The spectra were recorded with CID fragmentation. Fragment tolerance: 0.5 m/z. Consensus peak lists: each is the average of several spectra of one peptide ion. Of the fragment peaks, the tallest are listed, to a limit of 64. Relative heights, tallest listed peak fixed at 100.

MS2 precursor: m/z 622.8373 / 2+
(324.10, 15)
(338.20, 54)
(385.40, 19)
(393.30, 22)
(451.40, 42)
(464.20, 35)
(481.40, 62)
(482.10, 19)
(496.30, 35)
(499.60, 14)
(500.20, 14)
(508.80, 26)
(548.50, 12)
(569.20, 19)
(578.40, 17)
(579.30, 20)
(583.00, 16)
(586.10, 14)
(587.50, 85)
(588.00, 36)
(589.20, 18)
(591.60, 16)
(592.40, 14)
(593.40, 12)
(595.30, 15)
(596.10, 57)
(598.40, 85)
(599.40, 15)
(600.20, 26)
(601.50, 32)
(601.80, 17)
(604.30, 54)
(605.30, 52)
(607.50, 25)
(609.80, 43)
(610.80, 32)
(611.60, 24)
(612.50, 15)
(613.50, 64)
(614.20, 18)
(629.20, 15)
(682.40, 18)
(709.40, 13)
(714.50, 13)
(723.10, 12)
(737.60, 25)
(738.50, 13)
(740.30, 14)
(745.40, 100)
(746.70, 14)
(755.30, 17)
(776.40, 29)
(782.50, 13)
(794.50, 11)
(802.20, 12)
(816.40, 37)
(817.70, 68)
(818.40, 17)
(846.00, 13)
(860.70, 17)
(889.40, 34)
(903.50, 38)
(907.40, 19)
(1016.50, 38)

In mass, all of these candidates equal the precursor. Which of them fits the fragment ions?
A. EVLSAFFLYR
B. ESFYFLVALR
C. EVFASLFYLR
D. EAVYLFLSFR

Candidate A, EVLSAFFLYR. Count of matched b and y ions: 11 for A, 0 for B, 5 for C and 2 for D.

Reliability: confident, 99%
Peak labels:
m/z 338.20: y2
m/z 451.40: y3
m/z 500.20: b5
m/z 508.80: y8^2
m/z 598.40: y4
m/z 599.40: y4 isotope
m/z 613.50: prec-18^2
m/z 745.40: y5
m/z 776.40: b7-18
m/z 794.50: b7
m/z 816.40: y6
m/z 903.50: y7
m/z 1016.50: y8